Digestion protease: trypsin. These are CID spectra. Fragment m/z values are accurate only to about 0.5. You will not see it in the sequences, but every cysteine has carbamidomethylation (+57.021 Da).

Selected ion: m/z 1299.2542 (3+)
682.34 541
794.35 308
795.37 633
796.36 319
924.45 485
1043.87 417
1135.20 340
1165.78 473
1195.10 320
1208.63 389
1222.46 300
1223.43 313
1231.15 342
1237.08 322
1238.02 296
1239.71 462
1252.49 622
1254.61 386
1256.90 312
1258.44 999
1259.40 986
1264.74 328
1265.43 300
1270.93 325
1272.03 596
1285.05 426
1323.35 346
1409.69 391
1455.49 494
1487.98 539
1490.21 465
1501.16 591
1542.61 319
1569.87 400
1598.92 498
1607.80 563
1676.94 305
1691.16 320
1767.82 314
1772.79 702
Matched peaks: y5 = 682.34, y6 +L = 795.37, y7 +E = 924.45, y11 = 1252.49, y16 = 1767.82, y23++ = 1256.90, y32+++ = 1195.10, b11 = 1254.61, b22++ = 1222.46, b23++ +A = 1258.44, b30++ = 1607.80, y6 isotope = 796.36
Possible peptides:
  LVTPEGDEHEFEAPDDAYILDSAETAGVELPYSCR (confidence 0.90)
PTMs: only the fixed ones | Monoisotopic mass: 3894.7418 Da | Precursor error: -0.3 ppm | Cleavages seen: 10 of 34 | Observed mass: 3894.741 Da | Residues the ladder does not order: L1-T3, P4-F11, A13-I19, L20-S22, T25-V28, P31-R35